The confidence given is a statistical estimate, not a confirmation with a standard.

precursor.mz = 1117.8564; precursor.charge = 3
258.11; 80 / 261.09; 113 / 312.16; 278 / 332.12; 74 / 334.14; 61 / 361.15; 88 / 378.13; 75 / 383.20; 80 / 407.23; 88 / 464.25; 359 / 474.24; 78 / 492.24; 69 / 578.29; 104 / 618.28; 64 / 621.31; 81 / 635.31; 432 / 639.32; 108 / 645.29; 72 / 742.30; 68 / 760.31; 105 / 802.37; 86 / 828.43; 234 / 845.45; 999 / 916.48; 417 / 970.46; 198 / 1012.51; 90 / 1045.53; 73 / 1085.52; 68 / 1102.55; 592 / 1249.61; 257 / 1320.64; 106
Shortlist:
#1 LGYSAYFPLPDVAFDDMEAFGEAPIGNGPYK (prob. 0.90)
Modifications: none
Theoretical neutral mass: 3350.5482 Da
Intensity explained: 86%
Cleavages seen: 13 of 30
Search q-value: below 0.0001
Precursor neutral mass: 3350.547 Da
Residues whose order the peaks leave open: L1-A5, Y6-F7, P8-L9, P10-E18, P24-I25, P29-K31
Fragment matches:
258.11; 80 GEA internal / 261.09; 113 ME internal / 312.16; 278 PDV internal / 332.12; 74 MEA internal / 334.14; 61 n/a / 361.15; 88 n/a / 378.13; 75 FDD internal / 383.20; 80 n/a / 407.23; 88 y3 / 464.25; 359 y4 / 474.24; 78 b5-H2O / 492.24; 69 b5 / 578.29; 104 y5 / 618.28; 64 y6-NH3 / 621.31; 81 n/a / 635.31; 432 y6 / 639.32; 108 n/a / 645.29; 72 PDVAFD internal / 742.30; 68 n/a / 760.31; 105 n/a / 802.37; 86 b7 / 828.43; 234 y8-NH3 / 845.45; 999 y8 / 916.48; 417 y9 / 970.46; 198 n/a / 1012.51; 90 b9 / 1045.53; 73 y10 / 1085.52; 68 y11-NH3 / 1102.55; 592 y11 / 1249.61; 257 y12 / 1320.64; 106 y13

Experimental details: Organism(s): Microbacterium sp. LEw-1055. The digest was prepared with trypsin. These spectra were measured on Q Exactive HF.